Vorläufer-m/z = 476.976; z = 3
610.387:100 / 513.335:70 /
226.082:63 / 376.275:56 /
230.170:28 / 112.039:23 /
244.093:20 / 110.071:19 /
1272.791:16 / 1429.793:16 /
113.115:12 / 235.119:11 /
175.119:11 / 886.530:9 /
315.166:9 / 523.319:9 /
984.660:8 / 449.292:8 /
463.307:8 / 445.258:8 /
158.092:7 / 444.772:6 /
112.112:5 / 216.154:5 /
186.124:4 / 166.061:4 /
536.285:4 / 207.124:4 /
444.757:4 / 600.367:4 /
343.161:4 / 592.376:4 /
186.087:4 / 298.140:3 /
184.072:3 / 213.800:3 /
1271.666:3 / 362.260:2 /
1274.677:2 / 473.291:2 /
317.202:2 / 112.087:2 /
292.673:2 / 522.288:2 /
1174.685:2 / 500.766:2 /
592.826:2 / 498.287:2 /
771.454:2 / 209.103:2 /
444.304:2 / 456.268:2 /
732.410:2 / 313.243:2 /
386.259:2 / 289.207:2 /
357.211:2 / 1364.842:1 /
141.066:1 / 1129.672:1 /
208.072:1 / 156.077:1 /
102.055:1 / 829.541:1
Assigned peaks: 230.170: cleaved tag, 289.207: a1, 317.202: b1, 376.275: y1, 444.304: y4^2, 445.258: b2, 984.660: y5
Top candidate: [TMT6plex]-SQPPGK[TMT6plex]K[TMT6plex] [0.90]
Mods: a TMT 6/10/11-plex tag on the N-terminus, a TMT 6/10/11-plex tag on K6 and a TMT 6/10/11-plex tag on K7 | Elemental formula: C56[13C]12H116N13[15N]3O16 | Calculated mass: 1427.9069 Da | Explained intensity: 17% | Bonds covered: 4 of 6 | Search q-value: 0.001 | From protein: BUD13 homolog (BUD13, Q9BRD0) | Species: Homo sapiens | Order taken from the database: P4-K6

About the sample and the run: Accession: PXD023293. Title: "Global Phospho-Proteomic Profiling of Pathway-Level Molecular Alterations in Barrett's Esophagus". Source species: Homo sapiens. Recorded for this sample: material: esophageal biopsy; multiplexed: Barrett's esophagus, paired adjacent normal and non-Barrett's control biopsies. Peptides were generated by digestion with trypsin. The data come from Q Exactive HF-X. Fragment peaks have been charge-reduced to 1+ wherever their charge could be determined.